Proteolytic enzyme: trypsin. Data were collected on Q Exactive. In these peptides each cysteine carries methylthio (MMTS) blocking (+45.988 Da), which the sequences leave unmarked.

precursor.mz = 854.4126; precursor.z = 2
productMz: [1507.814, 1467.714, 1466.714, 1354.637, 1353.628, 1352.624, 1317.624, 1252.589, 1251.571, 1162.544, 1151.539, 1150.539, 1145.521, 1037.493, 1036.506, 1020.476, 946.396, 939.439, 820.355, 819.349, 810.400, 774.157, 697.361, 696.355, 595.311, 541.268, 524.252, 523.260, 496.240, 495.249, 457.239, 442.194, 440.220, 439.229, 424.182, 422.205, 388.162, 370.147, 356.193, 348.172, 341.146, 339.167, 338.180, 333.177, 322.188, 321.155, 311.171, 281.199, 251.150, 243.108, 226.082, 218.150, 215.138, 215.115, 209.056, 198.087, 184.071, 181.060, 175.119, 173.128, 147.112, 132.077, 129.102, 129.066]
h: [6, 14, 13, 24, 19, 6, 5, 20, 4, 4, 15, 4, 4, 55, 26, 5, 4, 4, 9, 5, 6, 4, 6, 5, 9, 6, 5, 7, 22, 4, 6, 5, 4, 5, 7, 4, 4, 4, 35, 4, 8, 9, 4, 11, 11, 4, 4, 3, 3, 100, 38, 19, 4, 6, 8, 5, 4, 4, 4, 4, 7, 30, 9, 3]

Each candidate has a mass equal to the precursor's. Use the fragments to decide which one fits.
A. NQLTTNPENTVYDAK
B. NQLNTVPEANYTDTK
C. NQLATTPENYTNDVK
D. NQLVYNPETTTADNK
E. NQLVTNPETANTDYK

A = NQLTTNPENTVYDAK.

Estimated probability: 99%
Assignments:
m/z 147.112: y1
m/z 218.150: y2
m/z 333.177: y3
m/z 496.240: y4
m/z 595.311: y5
m/z 696.355: y6
m/z 810.400: y7
m/z 939.439: y8
m/z 1150.539: y10
m/z 1251.571: y11
m/z 1352.624: y12
m/z 243.108: b2
m/z 356.193: b3
m/z 457.239: b4
m/z 129.102: y1-H2O
m/z 226.082: b2-NH3
m/z 338.180: b3-H2O
m/z 339.167: b3-NH3
m/z 439.229: b4-H2O
m/z 541.268: b5-NH3
m/z 215.115: a2
m/z 215.138: internal LT
m/z 341.146: internal NPE
m/z 442.194: internal TNPE